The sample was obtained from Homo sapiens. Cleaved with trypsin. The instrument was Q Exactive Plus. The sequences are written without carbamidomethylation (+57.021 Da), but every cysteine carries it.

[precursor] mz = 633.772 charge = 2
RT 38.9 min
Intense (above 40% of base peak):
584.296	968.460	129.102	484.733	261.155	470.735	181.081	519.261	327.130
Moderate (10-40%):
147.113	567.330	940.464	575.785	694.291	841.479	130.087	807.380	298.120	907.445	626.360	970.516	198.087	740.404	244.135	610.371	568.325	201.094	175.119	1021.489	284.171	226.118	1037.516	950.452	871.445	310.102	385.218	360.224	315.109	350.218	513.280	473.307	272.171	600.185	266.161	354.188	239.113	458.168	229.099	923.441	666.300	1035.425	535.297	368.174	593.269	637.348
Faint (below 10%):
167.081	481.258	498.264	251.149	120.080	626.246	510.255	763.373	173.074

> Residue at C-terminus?
Lysine, K.

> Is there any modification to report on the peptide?
Yes. To report: phosphorylation on S3.

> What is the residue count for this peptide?
It contains 10 residues.

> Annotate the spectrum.
y1-H2O 129.102
y1-NH3 130.087
y1 147.113
b2 229.099
y2-H2O 266.161
y2 284.171
b3-H3PO4 298.120
y3 385.218
y8-H3PO4++ 470.735
y4 513.280
y9-H3PO4++ 519.261
y5 626.360
y6 740.404
y7 871.445
y8-H3PO4 940.464
y9-H3PO4 1037.516

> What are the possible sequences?
MPS[Phospho]MNIQTHK [99%]

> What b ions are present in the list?
b2.